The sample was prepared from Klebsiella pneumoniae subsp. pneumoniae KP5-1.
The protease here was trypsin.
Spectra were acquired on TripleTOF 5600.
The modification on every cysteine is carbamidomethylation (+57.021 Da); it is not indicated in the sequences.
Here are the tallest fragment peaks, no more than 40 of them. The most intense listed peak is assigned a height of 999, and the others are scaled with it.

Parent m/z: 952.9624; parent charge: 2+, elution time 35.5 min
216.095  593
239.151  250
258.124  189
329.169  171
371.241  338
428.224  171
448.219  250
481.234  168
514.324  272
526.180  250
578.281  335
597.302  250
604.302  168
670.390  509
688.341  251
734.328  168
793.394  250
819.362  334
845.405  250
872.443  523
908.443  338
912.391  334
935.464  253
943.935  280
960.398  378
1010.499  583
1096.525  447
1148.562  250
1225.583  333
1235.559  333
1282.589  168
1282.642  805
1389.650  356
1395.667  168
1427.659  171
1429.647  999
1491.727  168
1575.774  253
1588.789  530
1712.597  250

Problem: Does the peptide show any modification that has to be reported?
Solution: No, there is none to report.

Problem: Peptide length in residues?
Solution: The peptide has 16 residues.

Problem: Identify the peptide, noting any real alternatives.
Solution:
  TNIFFGESHSDWLPVR (prob. 99%)

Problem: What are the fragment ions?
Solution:
b_2+: 216.095
b_3+: 329.169
y_3+: 371.241
y_10-H2O++: 604.302
y_5+: 670.390
y_14++: 845.405
y_7+: 872.443
precursor-H2O++: 943.935
y_9+: 1096.525
y_10+: 1225.583
b_11+: 1235.559
y_11+: 1282.642
y_12+: 1429.647

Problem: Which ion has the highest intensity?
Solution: Peak m/z 1429.647 -> y_12+: the last 12 residues (FGESHSDWLPVR), charge 1+.